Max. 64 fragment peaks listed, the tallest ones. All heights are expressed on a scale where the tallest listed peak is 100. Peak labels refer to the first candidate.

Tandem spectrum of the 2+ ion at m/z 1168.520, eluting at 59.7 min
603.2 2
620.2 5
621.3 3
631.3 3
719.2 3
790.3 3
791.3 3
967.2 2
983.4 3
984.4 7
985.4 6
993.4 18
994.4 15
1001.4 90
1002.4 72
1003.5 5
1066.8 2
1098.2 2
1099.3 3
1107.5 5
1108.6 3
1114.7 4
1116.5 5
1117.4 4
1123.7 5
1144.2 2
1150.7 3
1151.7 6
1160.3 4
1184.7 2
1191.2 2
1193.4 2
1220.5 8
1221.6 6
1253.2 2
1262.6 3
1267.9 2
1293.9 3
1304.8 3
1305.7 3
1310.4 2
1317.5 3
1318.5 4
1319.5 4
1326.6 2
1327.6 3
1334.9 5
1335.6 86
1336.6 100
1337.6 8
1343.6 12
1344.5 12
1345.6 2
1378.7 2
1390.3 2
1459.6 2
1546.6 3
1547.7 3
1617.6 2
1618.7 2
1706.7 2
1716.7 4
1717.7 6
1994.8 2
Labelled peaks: {"y(5)": 620.2, "y(6) +V": 719.2, "y(7) +A": 790.3, "y(9) +PN": 1001.4, "y(10) +D": 1116.5, "y(12) +NI": 1343.6, "b(3) +(tmt)-LC(cam)Q": 631.3, "b(4) +C(cam)": 791.3, "b(6) +SD": 993.4, "b(7) +N": 1107.5, "b(8) +I": 1220.5, "b(9) +D": 1335.6, "b(11) +PN": 1546.6, "b(12) +A": 1617.6, "b(13) +V": 1716.7, "y(9)-H2O": 983.4, "y(9)-NH3": 984.4, "y(10)-NH3": 1099.3, "y(12)-NH3": 1326.6, "b(9)-H2O": 1317.5, "b(9)-NH3": 1318.5, "b(6) isotope": 994.4, "y(9) isotope": 1002.4, "b(7) isotope": 1108.6, "y(10) isotope": 1117.4, "b(8) isotope": 1221.6, "b(9)-NH3 isotope": 1319.5, "y(12) isotope": 1344.5, "b(11) isotope": 1547.7, "b(12) isotope": 1618.7}
Proposed sequence: (tmt)-LC(cam)QC(cam)SDNIDPNAVGNC(cam)NR (prob. 99%)
Modifications: a TMT 6/10/11-plex tag on the N-terminus, carbamidomethylation on C2, carbamidomethylation on C4 and carbamidomethylation on C16
Chemical formula: C88[13C]4H151N30[15N]O34S3
Intensity explained: 66%
Bonds covered: 9 of 17
Protein match: Laminin subunit gamma-1 (LAMC1, P11047)
Protein's organism: Homo sapiens
Precursor neutral mass: 2335.025 Da

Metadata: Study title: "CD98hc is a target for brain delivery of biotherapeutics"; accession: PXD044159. Source species: Homo sapiens. Enzyme: trypsin. Fragmentation was carried out by CID, with Orbitrap Fusion as the instrument. MS2 resolution: low (0.5 m/z tolerance).